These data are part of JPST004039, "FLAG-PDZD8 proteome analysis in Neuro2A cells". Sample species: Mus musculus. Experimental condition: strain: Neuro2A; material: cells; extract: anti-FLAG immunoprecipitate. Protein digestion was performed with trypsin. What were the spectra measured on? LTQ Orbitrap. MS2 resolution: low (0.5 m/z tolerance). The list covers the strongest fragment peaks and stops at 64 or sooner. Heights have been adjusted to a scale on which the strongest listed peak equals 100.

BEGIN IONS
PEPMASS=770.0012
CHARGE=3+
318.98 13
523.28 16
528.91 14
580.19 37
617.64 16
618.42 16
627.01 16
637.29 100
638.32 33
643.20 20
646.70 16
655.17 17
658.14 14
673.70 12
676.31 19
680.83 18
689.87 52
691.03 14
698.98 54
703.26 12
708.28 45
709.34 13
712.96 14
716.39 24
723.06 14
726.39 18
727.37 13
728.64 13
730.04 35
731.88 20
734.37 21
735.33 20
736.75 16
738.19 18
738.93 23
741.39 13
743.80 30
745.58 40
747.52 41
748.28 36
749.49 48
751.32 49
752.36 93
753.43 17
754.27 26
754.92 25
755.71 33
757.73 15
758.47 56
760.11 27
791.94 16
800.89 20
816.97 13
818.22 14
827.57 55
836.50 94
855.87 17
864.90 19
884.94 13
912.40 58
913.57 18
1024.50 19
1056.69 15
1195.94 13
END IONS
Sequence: SGGGGGRFSSC[+71.0371]GGGGGSFGAGGGFGSR
Confidence: leaning, 70%
Neutral mass: 2306.982 Da
Ions assigned:
* 523.28 = y5
* 580.19 = y6
* 637.29 = y7
* 708.28 = y8
* 912.40 = y10
* 643.20 = y16 2+
* 730.04 = y17 2+
* 816.97 = y19 2+
* 703.26 = y24 3+
* 676.31 = b8
* 627.01 = b15 2+
* 655.17 = b16 2+
* 698.98 = b17 2+
* 800.89 = b19 2+
* 836.50 = b20 2+
* 864.90 = b21 2+
* 689.87 = b17-H2O 2+
* 791.94 = b19-H2O 2+
* 855.87 = b21-H2O 2+
* 318.98 = y3 or y7 2+
* 638.32 = y7 isotope
* 709.34 = y8 isotope
* 913.57 = y10 isotope